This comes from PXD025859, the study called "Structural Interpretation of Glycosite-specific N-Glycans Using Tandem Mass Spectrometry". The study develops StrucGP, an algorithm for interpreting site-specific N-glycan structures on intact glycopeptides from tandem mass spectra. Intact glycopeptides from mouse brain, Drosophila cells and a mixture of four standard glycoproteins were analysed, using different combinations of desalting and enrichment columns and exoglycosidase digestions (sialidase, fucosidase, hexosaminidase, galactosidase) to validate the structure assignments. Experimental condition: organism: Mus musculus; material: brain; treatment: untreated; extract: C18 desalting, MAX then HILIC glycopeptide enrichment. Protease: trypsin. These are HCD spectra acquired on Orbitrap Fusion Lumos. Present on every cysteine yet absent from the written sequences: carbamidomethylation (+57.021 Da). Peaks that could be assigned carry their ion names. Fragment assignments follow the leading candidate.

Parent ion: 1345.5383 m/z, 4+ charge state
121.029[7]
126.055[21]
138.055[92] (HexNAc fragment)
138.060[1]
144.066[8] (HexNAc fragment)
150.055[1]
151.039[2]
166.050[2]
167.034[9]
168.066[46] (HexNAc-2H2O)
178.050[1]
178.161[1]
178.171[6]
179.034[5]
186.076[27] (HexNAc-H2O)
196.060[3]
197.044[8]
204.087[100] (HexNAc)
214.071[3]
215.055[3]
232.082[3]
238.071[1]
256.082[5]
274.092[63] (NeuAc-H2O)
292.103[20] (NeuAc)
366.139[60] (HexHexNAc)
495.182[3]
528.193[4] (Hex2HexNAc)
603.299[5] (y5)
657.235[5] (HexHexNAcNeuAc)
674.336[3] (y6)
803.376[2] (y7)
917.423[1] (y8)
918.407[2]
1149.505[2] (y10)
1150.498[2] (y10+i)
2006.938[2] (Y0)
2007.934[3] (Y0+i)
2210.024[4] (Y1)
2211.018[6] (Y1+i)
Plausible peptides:
  AVISMLNETMNEAPEETK carrying about 3372 Da of N-glycan of unsettled composition (90%)